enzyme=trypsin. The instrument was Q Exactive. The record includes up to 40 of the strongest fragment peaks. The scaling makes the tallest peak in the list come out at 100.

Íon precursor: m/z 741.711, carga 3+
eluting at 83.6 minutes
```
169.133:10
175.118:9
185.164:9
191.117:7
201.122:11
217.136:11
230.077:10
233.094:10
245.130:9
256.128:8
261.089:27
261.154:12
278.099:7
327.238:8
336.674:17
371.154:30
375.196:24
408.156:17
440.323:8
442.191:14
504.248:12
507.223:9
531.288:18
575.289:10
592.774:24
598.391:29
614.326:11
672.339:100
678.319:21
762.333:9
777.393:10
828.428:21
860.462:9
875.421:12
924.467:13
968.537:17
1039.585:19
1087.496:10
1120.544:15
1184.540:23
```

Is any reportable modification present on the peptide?
Yes, the following: dioxidation on M13 and oxidation on M16.

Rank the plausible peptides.
#1 KVVISAPSADAPM[+31.9898]FVM[+15.9949]GVNNK (highly likely, 90%)

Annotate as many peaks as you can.
256.128 = int SAP; 261.154 = y2; 327.238 = b3; 371.154 = int PSAD; 375.196 = y3; 408.156 = int PM[+31.9898]F; 440.323 = b4; 442.191 = int PSADA; 507.223 = int PM[+31.9898]FV; 531.288 = y5; 592.774 = y10++; 598.391 = b6; 614.326 = y6-CH4SO; 678.319 = y6; 777.393 = y7; 860.462 = y8-CH4SO; 875.421 = b17++; 924.467 = y8; 968.537 = b10; 1039.585 = b11; 1087.496 = y9; 1120.544 = y10-CH4SO; 1184.540 = y10

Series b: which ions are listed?
b3, b4, b6, b10, b11 and b17.

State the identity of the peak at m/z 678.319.
For m/z 678.319, the assignment is y6: the last 6 residues (MGVNNK), charge 1+.

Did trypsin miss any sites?
No cut occurred after K1, so the count is 1.